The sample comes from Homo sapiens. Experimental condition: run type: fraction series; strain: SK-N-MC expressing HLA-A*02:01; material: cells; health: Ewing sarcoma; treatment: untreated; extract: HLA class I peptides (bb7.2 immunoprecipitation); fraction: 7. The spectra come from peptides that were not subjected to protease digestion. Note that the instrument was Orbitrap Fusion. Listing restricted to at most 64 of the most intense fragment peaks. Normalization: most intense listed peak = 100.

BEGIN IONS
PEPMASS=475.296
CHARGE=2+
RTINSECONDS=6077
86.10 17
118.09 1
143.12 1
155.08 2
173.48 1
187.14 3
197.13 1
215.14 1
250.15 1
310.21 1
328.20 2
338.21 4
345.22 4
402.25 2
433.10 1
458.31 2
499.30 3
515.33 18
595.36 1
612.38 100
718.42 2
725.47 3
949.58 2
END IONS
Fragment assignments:
345.22 y3 +RGI
458.31 y4 +I
515.33 y5 +G
612.38 y6 +P
725.47 y7 +L
338.21 b3 +(pyro)-QLL
328.20 y3-NH3
595.36 y6-NH3
197.13 a2
310.21 a3
949.58 precursor
155.08 internal-PG
86.10 Imm-L/I
Proposed sequence: (pyro)-QLLPGIRGI
How sure: 99%
Competing matches: n/a
Molecular formula: C44H76N12O11
Monoisotopic mass: 948.5757 Da
Explained intensity: 90%
Bond coverage: 5 of 8
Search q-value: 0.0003